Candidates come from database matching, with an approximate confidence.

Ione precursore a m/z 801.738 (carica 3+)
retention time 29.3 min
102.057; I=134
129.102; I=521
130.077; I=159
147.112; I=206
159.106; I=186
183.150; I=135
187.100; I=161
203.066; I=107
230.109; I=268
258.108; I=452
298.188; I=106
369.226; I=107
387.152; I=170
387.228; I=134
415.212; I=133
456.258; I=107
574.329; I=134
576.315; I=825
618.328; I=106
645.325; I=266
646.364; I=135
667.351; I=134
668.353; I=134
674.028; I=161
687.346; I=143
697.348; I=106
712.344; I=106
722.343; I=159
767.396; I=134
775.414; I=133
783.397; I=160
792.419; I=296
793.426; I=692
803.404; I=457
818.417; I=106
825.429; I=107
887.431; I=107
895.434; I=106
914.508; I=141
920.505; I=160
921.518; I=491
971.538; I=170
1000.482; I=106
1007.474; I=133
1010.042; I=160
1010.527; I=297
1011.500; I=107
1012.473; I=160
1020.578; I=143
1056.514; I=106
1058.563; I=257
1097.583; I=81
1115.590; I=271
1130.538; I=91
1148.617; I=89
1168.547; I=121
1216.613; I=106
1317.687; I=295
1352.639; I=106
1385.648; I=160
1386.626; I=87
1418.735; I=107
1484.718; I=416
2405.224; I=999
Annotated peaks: 147.112 -> y1 +K, 574.329 -> y6, 792.419 -> y8 +FA, 920.505 -> y9 +K, 1148.617 -> y11 +EV, 618.328 -> y12^2 +S, 258.108 -> b3 +(ac)-SGA, 387.152 -> b4 +E, 1168.547 -> b11, 129.102 -> y1-18, 775.414 -> y8-17, 895.434 -> y17-17^2, 102.057 -> a1, 230.109 -> a3
Best candidate: (ac)-SGAEPIKDVNDSEVKFAAGEAVK
Match confidence: 0.90
Mods: acetylation on the N-terminus
Molecular formula: C104H167N27O38
Calculated mass: 2402.1965 Da
Explained intensity: 22%
Protein: Cystatin Hv-CPI6 (E5676_scaffold836G00250, A0A5A7SX36)

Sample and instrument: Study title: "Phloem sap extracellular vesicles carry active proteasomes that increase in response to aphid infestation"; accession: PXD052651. Sample organism: Cucumis melo var. momordica. Recorded for this sample: material: phloem sap extracellular vesicles. Proteolytic enzyme: trypsin. Instrument | TripleTOF 5600.